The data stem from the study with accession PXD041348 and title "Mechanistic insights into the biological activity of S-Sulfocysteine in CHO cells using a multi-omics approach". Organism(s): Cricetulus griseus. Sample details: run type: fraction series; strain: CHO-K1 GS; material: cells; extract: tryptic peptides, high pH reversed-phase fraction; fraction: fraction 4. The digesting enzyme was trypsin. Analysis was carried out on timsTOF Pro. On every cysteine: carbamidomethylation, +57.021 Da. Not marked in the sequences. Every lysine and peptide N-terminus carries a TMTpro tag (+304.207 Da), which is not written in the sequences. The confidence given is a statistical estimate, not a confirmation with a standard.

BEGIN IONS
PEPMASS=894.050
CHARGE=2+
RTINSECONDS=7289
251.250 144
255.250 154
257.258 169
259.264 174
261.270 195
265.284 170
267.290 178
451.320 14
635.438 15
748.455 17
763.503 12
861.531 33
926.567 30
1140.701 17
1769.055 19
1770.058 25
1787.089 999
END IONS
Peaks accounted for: [(451.320, "y1 +K"), (635.438, "y3 +AL"), (763.503, "y4 +Q"), (926.567, "y5 +Y"), (1140.701, "y7 +TI"), (748.455, "b4"), (861.531, "b5 +I"), (1787.089, "p")]
Putative peptide: QTLTIYQALK
Est. probability: 90%
PTMs: only the fixed ones
Calculated monoisotopic mass: 1786.0850 Da
Cleavages seen: 6 of 9
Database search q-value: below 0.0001
Residues the ladder does not order: Q1-L3, A8-L9